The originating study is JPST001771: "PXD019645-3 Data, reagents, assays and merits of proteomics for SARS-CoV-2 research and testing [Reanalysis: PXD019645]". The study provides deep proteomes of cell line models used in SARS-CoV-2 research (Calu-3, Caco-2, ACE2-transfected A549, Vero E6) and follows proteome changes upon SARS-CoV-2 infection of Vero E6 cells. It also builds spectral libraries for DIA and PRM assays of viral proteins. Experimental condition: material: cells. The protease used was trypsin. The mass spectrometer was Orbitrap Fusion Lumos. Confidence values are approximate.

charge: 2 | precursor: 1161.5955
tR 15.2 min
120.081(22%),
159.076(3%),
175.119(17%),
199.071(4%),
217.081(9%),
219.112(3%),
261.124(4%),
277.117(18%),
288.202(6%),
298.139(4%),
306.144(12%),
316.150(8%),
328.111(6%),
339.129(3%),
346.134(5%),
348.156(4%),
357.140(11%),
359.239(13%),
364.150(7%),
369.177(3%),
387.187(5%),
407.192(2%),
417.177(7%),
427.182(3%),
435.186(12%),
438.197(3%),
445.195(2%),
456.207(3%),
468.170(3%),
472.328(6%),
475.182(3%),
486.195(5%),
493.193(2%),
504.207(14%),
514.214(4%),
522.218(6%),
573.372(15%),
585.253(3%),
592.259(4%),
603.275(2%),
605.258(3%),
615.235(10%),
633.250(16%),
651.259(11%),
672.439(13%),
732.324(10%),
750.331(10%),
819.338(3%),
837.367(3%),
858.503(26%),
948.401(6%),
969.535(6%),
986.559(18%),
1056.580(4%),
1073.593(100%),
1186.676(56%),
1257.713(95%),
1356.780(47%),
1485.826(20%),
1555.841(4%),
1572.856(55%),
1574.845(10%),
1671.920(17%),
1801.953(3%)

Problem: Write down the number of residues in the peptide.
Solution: Its length is 22 residues.

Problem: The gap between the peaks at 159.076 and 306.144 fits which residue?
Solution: Observed difference: 147.068. Matching residue: phenylalanine (F). Residue mass: 147.068.

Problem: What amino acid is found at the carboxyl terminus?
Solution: That is arginine (R).

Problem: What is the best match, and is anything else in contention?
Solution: SAFESEVSEVAISQGEVTLALR
Probability correct: 99%

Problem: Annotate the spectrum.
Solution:
y1 +R 175.119
y2 +L 288.202
y3 +A 359.239
y4 +L 472.328
y5 +T 573.372
y6 +V 672.439
y8 +GE 858.503
y9 +Q 986.559
y10 +S 1073.593
y11 +I 1186.676
y12 +A 1257.713
y13 +V 1356.780
y14 +E 1485.826
y15 +S 1572.856
y16 +V 1671.920
b2 +SA 159.076
b3 +F 306.144
b4 +E 435.186
b5 +S 522.218
b6 +E 651.259
b7 +V 750.331
b8 +S 837.367
y9-17 969.535
y15-17 1555.841
b4-18 417.177
b5-18 504.207
b6-18 633.250
b7-18 732.324
b9-18 948.401
a4 407.192
int(ES-18) 199.071
int(ES) 217.081
int(AF) 219.112
int(FE) 277.117
int(SEV-18) 298.139
int(SEV) 316.150
int(AFE) 348.156
int(FES) 364.150
int(SEVA) 387.187
int(ESEV) 445.195
int(FESE) 493.193
Imm-F 120.081

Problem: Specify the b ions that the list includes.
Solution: b2, b3, b4, b5, b6, b7 and b8.